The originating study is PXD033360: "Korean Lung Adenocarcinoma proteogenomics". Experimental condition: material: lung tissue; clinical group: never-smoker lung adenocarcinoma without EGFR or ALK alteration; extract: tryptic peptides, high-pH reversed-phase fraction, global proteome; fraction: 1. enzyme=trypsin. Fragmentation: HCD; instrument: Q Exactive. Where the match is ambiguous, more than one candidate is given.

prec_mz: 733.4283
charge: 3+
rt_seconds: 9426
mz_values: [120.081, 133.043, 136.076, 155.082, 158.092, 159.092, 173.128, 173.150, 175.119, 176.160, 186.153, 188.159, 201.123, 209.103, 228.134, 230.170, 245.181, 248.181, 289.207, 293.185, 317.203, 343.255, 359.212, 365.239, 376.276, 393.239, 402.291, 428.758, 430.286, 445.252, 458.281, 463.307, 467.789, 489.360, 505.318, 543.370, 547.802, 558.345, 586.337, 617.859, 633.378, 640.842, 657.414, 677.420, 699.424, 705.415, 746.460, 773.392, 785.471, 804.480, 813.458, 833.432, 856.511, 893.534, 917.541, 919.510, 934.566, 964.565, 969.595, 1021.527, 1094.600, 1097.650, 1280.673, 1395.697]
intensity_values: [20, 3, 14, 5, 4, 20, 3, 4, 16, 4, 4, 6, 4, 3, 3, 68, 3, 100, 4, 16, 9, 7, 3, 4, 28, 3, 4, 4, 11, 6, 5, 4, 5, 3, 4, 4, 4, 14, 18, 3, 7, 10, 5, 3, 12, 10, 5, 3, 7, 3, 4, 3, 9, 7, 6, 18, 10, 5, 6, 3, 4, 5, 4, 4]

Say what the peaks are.
y1: 376.28
y2: 505.32
y3: 633.38
y4: 746.46
y5: 893.53
y6: 964.57
b1: 343.26
b2: 430.29
b3: 543.37
b4: 657.41
b5: 785.47
b6: 856.51
b7: 969.60
b8: 1097.65
b9++: 617.86
y14-H2O++: 919.51
a2: 402.29
immonium F: 120.08
cleaved tag: 230.17

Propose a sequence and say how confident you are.
(tmt)-ISINQALQHAFIQEK(tmt) (0.99)

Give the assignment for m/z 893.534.
The peak at m/z 893.534 comes from y5, that is, the last 5 residues (FIQEK), charge 1+.